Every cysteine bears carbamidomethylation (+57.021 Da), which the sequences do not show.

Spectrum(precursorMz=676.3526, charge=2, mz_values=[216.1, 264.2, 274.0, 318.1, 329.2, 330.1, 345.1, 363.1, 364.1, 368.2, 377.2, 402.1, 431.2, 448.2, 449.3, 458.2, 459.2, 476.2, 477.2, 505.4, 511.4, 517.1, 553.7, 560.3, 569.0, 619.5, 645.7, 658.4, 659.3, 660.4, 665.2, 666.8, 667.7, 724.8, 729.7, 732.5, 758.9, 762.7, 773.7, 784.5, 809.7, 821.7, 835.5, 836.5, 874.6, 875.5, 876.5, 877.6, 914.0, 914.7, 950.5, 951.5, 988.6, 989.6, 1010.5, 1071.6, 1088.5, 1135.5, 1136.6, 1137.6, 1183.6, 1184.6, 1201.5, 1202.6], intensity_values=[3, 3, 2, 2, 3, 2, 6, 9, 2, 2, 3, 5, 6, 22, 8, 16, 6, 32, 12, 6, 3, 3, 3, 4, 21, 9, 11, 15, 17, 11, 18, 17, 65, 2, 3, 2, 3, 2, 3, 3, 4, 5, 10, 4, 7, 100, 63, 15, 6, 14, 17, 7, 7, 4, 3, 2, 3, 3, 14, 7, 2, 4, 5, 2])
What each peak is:
264.2	y2 +LK[Label:2H(4)]
377.2	y3 +I
505.4	y4 +Q
835.5	y7 +CGL
950.5	y8 +D
476.2	y8++
1136.6	y9 +W
569.0	y9++
619.5	y10++ +T
216.1	b2 +NT
402.1	b3 +W
517.1	b4 +D
1088.5	b9
1201.5	b10 +L
658.4	y6-NH3
659.3	b5-H2O
1071.6	b9-NH3
1183.6	b10-H2O
1184.6	b10-NH3
667.7	prec-H2O++
836.5	y7 13C
951.5	y8 13C
1137.6	y9 13C
1202.6	b10 13C
Top hit: NTWDCGLQILK[Label:2H(4)] (99%)
Precursor mass error: +0.2 ppm; Backbone bonds with an ion: 8 of 10; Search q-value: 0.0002; Protein match: Tricarboxylate transport protein, mitochondrial (SLC25A1, P53007); Residues: 258-268; Species: Homo sapiens; Observed mass: 1350.691 Da; Residues whose order the peaks leave open: C5-L7

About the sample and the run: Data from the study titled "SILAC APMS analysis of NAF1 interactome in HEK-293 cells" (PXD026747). Material from Homo sapiens was analysed. Conditions of this sample: strain: Flp-In T-REx 293; material: cells; time: 3 h induction. Enzyme: trypsin. Instrument used: LTQ Orbitrap Elite. MS2 resolution: low (0.5 m/z tolerance).